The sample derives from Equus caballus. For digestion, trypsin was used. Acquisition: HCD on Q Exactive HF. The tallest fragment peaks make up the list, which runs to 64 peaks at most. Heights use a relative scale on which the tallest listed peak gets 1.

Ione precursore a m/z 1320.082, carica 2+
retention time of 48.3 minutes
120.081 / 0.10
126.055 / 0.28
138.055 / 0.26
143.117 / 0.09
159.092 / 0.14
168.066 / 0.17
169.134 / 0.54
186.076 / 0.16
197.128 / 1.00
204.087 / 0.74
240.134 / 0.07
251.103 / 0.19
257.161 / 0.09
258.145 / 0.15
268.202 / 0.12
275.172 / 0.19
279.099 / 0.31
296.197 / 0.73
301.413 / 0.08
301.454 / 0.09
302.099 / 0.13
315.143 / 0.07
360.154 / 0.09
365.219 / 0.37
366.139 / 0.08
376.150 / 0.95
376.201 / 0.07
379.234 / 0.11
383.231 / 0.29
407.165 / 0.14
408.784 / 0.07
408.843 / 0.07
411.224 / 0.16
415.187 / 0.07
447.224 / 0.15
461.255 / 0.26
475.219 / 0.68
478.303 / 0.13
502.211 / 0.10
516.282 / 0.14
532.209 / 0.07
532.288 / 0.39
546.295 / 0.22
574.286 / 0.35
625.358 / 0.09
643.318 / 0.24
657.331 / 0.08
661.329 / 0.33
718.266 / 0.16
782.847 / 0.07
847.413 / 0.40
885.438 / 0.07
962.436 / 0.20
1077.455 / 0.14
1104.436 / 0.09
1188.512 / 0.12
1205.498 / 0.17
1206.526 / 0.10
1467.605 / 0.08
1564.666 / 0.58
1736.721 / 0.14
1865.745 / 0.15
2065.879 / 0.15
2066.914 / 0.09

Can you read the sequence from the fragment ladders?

Neutral mass 2638.149 Da (precursor m/z 1320.082, 2+).

y series (read from the C-terminus; start 19.018, water plus a proton):
y2 275.172: +256.154 = possibly K + Q (order not shown)
y3 461.255: +186.083 = W
y4 532.288: +71.033 = A
y6 847.413: +315.125 = possibly E + W (order not shown)
y7 962.436: +115.023 = D
y8 1077.455: +115.019 = D
y9 1205.498: +128.043 = Q
y11 1467.605: +262.107 = possibly D + F (order not shown)
y12 1564.666: +97.061 = P
y13 1736.721: +172.055 = D(+57.02)
y14 1865.745: +129.024 = E
y16 2065.879: +200.134 = possibly L/I + S, or T + V (order not shown)
From the final y ion to the whole peptide (MH+): 573.28 = residues left unassigned

b ladder as read from the N-terminus, with a proton (1.007) as the base:
b2 279.099: +278.092 = possibly D + Y, or F + M, or M + M(+15.99) (order not shown)
b3 376.150: +97.051 = P
b4 475.219: +99.069 = V
b5 574.286: +99.067 = V
b6 661.329: +87.043 = S

Across the two ladders, b 661.329 to the complement of y 1865.745: 113.09 = L/I

These steps get as far as [gap 278.092]PVVSLED(cam)P[gap 262.107]QDD[gap 315.125]AW[gap 256.154], leaving the gaps open. Each L may be isoleucine.

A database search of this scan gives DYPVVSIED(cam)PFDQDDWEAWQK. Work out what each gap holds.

DY weighs 278.090, for the gap of 278.092.
FD weighs 262.095, for the gap of 262.107.
WE weighs 315.122, for the gap of 315.125.
QK weighs 256.154, for the gap of 256.154.
The peptide's calculated mass is 2638.150 Da.

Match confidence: 0.90
Fragment assignments:
ion	m/z
immonium F	120.081
immonium W	159.092
int. PV-CO	169.134
int. PV	197.128
a2	251.103
y2-H2O	257.161
y2-NH3	258.145
y2	275.172
b2	279.099
int. PVV	296.197
int. ED(cam)	302.099
int. WQ	315.143
int. PFD	360.154
b3	376.150
int. PVVS	383.231
a4	447.224
y3	461.255
b4	475.219
int. SIED(cam)	502.211
y4	532.288
a5	546.295
b5	574.286
int. PVVSIE	625.358
b6-H2O	643.318
b6	661.329
int. PFDQDD	718.266
y12(2+)	782.847
y6	847.413
b8-H2O	885.438
y7	962.436
y8	1077.455
y9-NH3	1188.512
y9	1205.498
y11	1467.605
y12	1564.666
y13	1736.721
y14	1865.745
y16	2065.879